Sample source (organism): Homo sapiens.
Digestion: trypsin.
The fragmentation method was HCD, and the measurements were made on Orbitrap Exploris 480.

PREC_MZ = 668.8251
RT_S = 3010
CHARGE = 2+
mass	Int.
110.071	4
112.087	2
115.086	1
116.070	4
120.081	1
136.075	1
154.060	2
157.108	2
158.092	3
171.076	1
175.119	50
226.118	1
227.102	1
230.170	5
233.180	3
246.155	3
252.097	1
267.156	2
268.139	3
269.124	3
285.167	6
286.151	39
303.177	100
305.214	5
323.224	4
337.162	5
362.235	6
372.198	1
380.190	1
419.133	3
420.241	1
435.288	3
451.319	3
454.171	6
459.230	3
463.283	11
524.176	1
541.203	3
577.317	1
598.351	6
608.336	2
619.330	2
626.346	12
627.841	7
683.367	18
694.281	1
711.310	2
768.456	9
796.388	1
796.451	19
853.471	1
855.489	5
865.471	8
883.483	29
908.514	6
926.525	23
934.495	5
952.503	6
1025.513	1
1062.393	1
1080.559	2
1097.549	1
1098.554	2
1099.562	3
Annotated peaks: 112.09 -> R-NH3 immonium | 136.08 -> Y immonium | 157.11 -> y1-H2O | 158.09 -> y1-NH3 | 175.12 -> y1 | 285.17 -> y2-H2O | 286.15 -> y2-NH3 | 303.18 -> y2 | 305.21 -> intact tag | 362.24 -> b1 | 435.29 -> a2 | 454.17 -> y3 | 463.28 -> b2 | 524.18 -> y4-NH3 | 541.20 -> y4 | 598.35 -> a3 | 608.34 -> b3-H2O | 626.35 -> b3 | 683.37 -> b4 | 694.28 -> y6-NH3 | 711.31 -> y6 | 768.46 -> a5 | 796.45 -> b5 | 855.49 -> a6 | 865.47 -> b6-H2O | 883.48 -> b6
Leading candidate: (tmtpro)-GTYGLSC(triox)QR
Posterior probability: 90%
Could also be: none found
Modifications: a TMTpro tag on the N-terminus and trioxidation on C7
Calculated monoisotopic mass: 1335.6414 Da
Precursor error: -4.3 ppm
Explained intensity: 74%
Bonds covered: 8 of 8
Source protein: Apolipoprotein B-100 (APOB, P04114)
Position in protein: 1499-1507
Protein's organism: Homo sapiens
Measured neutral mass: 1335.636 Da